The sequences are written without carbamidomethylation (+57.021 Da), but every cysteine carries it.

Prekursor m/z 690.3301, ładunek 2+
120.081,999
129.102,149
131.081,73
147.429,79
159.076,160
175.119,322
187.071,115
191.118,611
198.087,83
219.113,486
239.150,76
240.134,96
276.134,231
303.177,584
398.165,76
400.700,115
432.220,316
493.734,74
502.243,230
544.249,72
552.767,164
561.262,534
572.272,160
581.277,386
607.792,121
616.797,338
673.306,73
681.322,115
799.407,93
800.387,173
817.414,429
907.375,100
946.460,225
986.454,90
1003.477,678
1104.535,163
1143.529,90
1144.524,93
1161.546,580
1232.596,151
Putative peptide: FAGTGEQKEEQR
P(correct): 99%
Modifications: none
Formula: C57H90N18O22
Calculated monoisotopic mass: 1378.6477 Da
Precursor error: -1.5 ppm
Matched intensity: 92%
Order taken from the database: Q7-K8
Annotated peaks:
y1 175.119
y2 303.177
y3 432.220
y4 561.262
y6 817.414
y7 946.460
y8 1003.477
y8 2+ 502.243
y9 1104.535
y9 2+ 552.767
y10 1161.546
y10 2+ 581.277
y11 1232.596
y11 2+ 616.797
b2 219.113
b3 276.134
y6-H2O 799.407
y6-NH3 800.387
y6-NH3 2+ 400.700
y8-NH3 986.454
y8-NH3 2+ 493.734
y9-NH3 2+ 544.249
y10-H2O 1143.529
y10-NH3 1144.524
y10-H2O 2+ 572.272
y11-H2O 2+ 607.792
a2 191.118
p-H2O 2+ 681.322
int(GT-CO) 131.081
int(GT) 159.076
int(GE) 187.071
F immonium 120.081

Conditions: Conditions of this sample: run type: standard. Method used for fragmentation: HCD. No biological sample was used; the peptides were synthesised.